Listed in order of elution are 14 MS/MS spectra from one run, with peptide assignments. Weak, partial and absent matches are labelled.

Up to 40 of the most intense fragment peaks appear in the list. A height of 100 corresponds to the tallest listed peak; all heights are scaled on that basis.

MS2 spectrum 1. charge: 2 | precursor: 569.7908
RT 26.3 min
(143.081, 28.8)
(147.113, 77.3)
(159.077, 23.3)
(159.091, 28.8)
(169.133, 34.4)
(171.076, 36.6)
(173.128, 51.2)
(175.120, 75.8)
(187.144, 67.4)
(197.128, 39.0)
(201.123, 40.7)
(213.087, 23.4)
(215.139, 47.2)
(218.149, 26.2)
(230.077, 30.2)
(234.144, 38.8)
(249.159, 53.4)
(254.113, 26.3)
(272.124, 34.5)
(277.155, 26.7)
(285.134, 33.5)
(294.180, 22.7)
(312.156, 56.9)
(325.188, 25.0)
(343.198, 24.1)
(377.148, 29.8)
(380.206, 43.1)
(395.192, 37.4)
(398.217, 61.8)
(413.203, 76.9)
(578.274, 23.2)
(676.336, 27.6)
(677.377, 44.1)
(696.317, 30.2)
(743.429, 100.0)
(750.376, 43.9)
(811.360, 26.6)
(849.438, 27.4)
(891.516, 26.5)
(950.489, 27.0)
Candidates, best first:
1) SC[Carbamidomethyl]TLTQLTSK (0.60)
2) LTIDYNNASK (0.20)
3) something unlisted (0.20)
Fragment assignments (first sequence):
y1 147.113
y2 234.144
y6 677.377
y8 891.516

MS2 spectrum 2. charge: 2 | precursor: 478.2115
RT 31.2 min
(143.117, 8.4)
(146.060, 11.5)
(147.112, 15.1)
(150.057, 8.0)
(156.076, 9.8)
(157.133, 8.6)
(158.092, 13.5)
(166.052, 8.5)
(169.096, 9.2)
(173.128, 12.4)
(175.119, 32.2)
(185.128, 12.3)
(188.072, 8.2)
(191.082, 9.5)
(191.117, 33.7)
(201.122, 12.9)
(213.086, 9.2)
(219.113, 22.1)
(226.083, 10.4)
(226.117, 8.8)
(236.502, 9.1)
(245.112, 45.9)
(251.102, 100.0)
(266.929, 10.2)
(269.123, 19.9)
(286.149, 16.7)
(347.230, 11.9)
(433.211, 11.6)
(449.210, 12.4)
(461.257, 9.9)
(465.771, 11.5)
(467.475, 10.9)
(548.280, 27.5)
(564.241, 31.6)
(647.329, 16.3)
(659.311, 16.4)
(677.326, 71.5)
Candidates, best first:
1) DYERFPE (0.95)
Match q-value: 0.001
Fragment assignments:
y2 245.112
a2 251.102
internal-ER 286.149
y4 548.280
b4 564.241
y5-H2O 659.311
y5 677.326

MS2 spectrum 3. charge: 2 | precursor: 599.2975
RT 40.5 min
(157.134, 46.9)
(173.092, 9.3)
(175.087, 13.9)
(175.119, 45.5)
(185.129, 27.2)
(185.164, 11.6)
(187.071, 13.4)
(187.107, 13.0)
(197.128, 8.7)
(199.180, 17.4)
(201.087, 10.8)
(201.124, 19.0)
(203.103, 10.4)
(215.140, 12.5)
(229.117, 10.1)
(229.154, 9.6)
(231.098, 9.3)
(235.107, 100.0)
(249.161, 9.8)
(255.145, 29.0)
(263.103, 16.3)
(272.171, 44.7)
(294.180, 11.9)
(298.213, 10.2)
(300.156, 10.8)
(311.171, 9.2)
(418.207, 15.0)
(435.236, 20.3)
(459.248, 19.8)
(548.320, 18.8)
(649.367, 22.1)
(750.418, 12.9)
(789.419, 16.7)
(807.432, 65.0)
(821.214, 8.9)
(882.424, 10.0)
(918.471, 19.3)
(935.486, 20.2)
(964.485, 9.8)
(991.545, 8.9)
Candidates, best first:
1) DFQGTTLYPR (0.99)
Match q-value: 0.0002
Fragment assignments:
y1 175.119
internal-TL-H2O 197.128
internal-TT 203.103
internal-TL 215.140
a2 235.107
y2-NH3 255.145
b2 263.103
y2 272.171
y3-NH3 418.207
y3 435.236
y8-H2O^2+ 459.248
y4 548.320
y5 649.367
y6 750.418
y7-H2O 789.419
y7 807.432
y8-NH3 918.471
y8 935.486

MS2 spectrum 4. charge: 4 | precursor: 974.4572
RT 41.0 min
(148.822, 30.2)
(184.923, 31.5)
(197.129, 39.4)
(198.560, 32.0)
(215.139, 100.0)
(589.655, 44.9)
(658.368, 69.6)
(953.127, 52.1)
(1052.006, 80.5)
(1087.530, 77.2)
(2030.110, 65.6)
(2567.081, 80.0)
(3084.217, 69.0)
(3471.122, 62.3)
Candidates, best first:
1) EIEMQSGADETIGDKDAPPPERPPPSSSSGGDAMALPR with an M+2 precursor (0.60)
2) something unlisted (0.40)
Fragment assignments:
a2 215.139
y6 658.368
y21^2+ 1052.006
y22^2+ 1087.530

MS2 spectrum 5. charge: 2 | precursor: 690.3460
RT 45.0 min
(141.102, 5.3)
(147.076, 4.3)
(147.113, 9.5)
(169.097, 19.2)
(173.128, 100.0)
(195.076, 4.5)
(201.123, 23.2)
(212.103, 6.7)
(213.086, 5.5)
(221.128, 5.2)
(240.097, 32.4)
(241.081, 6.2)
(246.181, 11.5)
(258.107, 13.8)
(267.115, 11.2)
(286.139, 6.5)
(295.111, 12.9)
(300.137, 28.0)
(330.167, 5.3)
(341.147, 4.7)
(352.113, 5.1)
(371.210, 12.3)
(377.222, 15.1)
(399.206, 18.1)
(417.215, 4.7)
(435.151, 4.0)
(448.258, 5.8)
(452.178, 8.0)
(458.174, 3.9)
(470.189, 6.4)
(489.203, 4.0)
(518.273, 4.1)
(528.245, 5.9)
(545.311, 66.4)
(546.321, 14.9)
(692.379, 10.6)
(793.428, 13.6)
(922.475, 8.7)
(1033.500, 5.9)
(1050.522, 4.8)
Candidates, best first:
1) SIEQETFPAMVK (0.99)
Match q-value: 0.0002
Fragment assignments:
internal-PA-CO 141.102
y1 147.113
internal-PA 169.097
a2 173.128
b2 201.123
internal-EQ-H2O 240.097
y2 246.181
internal-EQ 258.107
internal-PAM 300.137
b3 330.167
y3 377.222
internal-PAMV 399.206
internal-TFPA 417.215
y4 448.258
y5 545.311
y6 692.379
y7 793.428
y8 922.475
y9-NH3 1033.500
y9 1050.522

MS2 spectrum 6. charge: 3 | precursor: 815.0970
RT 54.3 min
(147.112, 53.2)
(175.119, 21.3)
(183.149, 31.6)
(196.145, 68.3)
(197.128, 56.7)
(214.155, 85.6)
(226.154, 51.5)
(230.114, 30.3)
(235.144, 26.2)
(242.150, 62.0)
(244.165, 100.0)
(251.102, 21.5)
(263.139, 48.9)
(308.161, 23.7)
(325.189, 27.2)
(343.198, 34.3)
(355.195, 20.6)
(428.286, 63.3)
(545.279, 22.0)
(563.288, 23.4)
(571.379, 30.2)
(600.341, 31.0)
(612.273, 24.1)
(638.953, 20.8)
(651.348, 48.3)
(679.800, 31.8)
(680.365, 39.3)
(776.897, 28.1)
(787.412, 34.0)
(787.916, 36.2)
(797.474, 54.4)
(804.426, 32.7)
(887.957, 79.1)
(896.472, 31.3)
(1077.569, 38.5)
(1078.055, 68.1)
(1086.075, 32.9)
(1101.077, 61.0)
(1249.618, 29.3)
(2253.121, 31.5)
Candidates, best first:
1) QITQLLGDVDRSPRPDFPYPK with an M+1 precursor (0.90)
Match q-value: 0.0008
Fragment assignments:
y1 147.112
a2 214.155
y2-H2O 226.154
b2 242.150
y2 244.165
b3-H2O 325.189
b3 343.198
y5 651.348
y11^2+ 680.365
y13^2+ 787.412
y13^2+ isotope 787.916
b16-NH3^2+ 887.957
b16^2+ 896.472
y19^2+ 1101.077

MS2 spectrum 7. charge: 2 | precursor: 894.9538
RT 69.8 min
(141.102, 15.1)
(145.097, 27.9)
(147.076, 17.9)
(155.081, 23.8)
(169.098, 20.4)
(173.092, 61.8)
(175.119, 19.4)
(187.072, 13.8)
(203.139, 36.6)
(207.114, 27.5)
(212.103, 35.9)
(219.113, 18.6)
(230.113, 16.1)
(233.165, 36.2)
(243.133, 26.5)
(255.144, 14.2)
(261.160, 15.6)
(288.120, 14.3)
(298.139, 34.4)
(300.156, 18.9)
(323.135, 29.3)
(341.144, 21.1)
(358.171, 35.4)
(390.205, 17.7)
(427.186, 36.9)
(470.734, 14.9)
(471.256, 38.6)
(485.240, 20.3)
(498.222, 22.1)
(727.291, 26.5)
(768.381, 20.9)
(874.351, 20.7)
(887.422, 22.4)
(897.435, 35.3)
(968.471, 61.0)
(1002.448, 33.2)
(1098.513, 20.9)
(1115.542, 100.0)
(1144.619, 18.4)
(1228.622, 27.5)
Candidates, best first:
1) IKGGDPAEEAFLEGATAL (0.90)
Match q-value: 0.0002
Fragment assignments:
y2 203.139
internal-GAT-H2O 212.103
internal-GAT 230.113
internal-PAE 298.139
internal-LEG 300.156
internal-GDPA 341.144
internal-KGGD 358.171
internal-FLE 390.205
internal-PAEE 427.186
b5 471.256
internal-PAEEA 498.222
b8 768.381
b9 897.435
b10 968.471
b11-NH3 1098.513
b11 1115.542
b12 1228.622

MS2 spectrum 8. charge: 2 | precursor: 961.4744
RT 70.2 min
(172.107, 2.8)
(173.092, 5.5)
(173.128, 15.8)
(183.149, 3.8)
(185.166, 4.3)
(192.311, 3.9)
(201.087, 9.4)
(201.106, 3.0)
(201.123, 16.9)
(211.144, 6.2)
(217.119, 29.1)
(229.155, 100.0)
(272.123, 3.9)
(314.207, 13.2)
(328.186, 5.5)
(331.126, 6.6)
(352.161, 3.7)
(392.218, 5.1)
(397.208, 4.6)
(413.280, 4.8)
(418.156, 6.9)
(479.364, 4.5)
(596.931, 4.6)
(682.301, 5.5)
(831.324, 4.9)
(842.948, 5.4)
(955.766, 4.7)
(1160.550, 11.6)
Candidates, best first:
1) TVLVDNTSSQDVAEAYPL (0.90)
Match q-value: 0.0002
Fragment assignments:
internal-AE-CO 173.092
a2 173.128
internal-AE 201.087
b2 201.123
y2-H2O 211.144
y2 229.155
internal-AEA 272.123
b3 314.207
internal-LVD 328.186
internal-DNT 331.126
y3 392.218
b4 413.280
internal-DNTS 418.156
b11 1160.550

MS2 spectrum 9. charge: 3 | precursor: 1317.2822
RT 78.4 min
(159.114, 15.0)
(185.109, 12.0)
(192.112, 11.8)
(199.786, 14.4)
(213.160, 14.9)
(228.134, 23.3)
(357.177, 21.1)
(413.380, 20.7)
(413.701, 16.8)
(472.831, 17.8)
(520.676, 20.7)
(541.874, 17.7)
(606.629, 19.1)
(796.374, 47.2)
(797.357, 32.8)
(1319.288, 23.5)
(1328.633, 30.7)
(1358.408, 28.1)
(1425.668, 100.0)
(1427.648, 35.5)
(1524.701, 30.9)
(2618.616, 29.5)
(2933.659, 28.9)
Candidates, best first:
1) VLNEMTSGGATLNDSYFHGTLNTVPFGGVGDSGWGAYR with an M+2 precursor (0.55)
2) something unlisted (0.45)
Fragment assignments:
b2 213.160
internal-LNE 357.177
y7 796.374
y14 1425.668
y15 1524.701

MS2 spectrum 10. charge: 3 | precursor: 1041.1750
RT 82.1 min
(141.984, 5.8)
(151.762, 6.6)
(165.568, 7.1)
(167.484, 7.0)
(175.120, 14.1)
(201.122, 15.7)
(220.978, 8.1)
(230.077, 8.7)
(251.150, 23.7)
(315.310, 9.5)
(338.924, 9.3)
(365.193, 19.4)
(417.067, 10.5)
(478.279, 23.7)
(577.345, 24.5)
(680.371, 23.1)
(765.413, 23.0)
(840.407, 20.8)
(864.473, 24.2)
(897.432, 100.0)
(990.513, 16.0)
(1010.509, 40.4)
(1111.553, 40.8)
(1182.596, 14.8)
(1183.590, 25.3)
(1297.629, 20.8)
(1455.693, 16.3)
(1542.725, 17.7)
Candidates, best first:
1) HLNIVGMVGSIDNDLSGTDATIGC[Carbamidomethyl]YSALAR with an M+1 precursor (0.98)
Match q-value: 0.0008
Fragment assignments:
y1 175.120
internal-SI 201.122
internal-DN 230.077
b2 251.150
b3 365.193
b4 478.279
b5 577.345
y6 680.371
b7 765.413
y7 840.407
b8 864.473
y8 897.432
b10-H2O 990.513
y9 1010.509
y10 1111.553
y11 1182.596
y11 isotope 1183.590
y12 1297.629
y14 1455.693
y15 1542.725

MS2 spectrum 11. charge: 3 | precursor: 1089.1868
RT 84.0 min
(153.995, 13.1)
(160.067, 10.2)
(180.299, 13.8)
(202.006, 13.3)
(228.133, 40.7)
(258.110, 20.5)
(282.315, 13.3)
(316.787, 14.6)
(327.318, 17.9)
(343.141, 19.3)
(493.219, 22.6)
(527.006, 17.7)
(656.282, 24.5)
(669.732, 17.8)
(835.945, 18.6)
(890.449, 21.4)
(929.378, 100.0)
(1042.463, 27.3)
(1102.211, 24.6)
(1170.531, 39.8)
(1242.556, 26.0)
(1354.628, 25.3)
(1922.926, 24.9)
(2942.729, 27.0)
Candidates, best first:
1) VQNFSSDVKDAENYTVLLAQIGSEYGC[Carbamidomethyl]TR with an M+1 precursor (0.85)
2) something unlisted (0.15)
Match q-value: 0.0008
Fragment assignments:
b2 228.133
y4 493.219
y5 656.282
y8 929.378
y9 1042.463
y10 1170.531

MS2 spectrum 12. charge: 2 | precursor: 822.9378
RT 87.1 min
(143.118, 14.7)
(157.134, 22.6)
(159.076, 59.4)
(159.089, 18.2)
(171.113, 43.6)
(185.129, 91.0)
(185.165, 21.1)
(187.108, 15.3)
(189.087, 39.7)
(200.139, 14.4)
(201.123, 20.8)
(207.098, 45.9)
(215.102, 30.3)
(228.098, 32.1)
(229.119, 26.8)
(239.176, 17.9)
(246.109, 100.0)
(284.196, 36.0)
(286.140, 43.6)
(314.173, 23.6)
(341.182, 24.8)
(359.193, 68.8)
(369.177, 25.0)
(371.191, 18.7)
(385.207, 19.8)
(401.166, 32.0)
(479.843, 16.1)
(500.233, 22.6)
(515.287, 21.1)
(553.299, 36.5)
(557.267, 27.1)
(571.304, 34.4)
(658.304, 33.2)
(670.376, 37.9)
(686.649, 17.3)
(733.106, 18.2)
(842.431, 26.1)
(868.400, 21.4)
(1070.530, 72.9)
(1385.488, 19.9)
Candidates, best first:
1) LAVETGVDGLDVVIGTS (0.90)
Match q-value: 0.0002
Fragment assignments:
internal-AV-CO 143.118
a2 157.134
internal-TG 159.076
internal-AV 171.113
b2 185.129
internal-VD-CO 187.108
y2-H2O 189.087
internal-VE-CO 201.123
y2 207.098
internal-VD 215.102
internal-VE 229.119
y3-H2O 246.109
b3 284.196
internal-DGL 286.140
internal-DVV 314.173
y4-H2O 359.193
internal-VDGL 385.207
internal-DGLD 401.166
b6-H2O 553.299
b6 571.304
b7 670.376
b9 842.431
b11 1070.530

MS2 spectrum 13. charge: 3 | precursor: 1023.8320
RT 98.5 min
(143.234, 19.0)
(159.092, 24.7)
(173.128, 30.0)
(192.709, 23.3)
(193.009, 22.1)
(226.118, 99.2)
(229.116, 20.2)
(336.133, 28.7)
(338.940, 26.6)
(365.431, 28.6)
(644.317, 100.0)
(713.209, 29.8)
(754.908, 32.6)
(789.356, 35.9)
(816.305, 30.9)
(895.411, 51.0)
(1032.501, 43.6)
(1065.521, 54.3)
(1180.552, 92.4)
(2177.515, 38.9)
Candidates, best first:
1) TVPQYGC[Carbamidomethyl]VVLEVQDWIDGINHPEWGR with an M+2 precursor (0.60)
2) something unlisted (0.40)
Fragment assignments:
Imm-W 159.092
a2 173.128
internal-PQ 226.118
y5 644.317
y13-NH3^2+ 789.356
y7 895.411
y17^2+ 1032.501
y9 1065.521
y10 1180.552

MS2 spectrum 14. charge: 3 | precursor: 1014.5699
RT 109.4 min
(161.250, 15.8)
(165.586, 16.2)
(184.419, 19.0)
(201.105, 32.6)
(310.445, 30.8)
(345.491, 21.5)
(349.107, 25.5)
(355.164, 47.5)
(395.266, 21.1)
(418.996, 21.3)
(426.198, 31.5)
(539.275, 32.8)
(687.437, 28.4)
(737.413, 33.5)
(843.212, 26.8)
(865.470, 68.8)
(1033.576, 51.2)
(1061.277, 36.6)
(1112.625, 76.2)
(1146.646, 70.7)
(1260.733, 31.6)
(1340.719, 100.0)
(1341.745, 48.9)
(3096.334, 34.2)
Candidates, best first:
1) LGQDPLIQPALLISEIPMPEQALQTVVK (0.90)
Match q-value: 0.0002
Fragment assignments:
internal-PALL 395.266
internal-PEQA 426.198
y6 687.437
b7 737.413
b8 865.470
y10 1112.625
b11 1146.646
y12 1340.719

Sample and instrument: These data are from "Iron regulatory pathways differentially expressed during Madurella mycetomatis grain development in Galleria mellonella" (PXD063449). Species of origin: Madurella mycetomatis. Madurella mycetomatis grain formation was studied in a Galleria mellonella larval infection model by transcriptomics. Conditions of this sample: strain: MM55; material: mycelia; treatment: iron limitation; time: 7 days; medium: iron-deplete yeast nitrogen base with glucose and glutamine, pH 6.5; extract: SDS lysate, FASP tryptic digest. The enzyme used for digestion was trypsin. Data were collected with HCD fragmentation on Q Exactive.